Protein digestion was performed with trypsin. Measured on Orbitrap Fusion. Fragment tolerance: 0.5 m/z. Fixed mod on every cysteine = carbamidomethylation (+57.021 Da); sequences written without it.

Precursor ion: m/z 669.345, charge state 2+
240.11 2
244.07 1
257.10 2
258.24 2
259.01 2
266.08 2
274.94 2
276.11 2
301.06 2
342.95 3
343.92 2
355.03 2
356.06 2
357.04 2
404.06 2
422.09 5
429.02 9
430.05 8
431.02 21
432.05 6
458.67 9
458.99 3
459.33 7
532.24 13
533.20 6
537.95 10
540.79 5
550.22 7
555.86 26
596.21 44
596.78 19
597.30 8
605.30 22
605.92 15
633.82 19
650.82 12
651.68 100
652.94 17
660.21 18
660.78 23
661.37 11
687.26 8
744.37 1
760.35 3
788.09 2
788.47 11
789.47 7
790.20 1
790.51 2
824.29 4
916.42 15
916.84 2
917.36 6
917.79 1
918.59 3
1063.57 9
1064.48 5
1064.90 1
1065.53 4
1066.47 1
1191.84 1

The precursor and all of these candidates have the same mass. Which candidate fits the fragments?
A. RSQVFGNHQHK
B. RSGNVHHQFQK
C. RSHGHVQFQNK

B, which is RSGNVHHQFQK. b and y ions matched: 4 for A, 16 for B and 3 for C.

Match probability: 99%
Assignments:
* 651.68 = b_6+
* 596.21 = b_10++
* 660.21 = parent-H2O++
* 916.42 = b_8+
* 532.24 = y_4-H2O+ or b_9++
* 788.47 = b_7+
* 1063.57 = b_9+
* 458.67 = b_8++
* 687.26 = y_5+
* 550.22 = y_4+
* 789.47 = b_7+ iso1
* 1064.48 = b_9+ iso1
* 422.09 = y_3+
* 824.29 = y_6+
* 760.35 = a_7+
* 258.24 = y_2-NH3+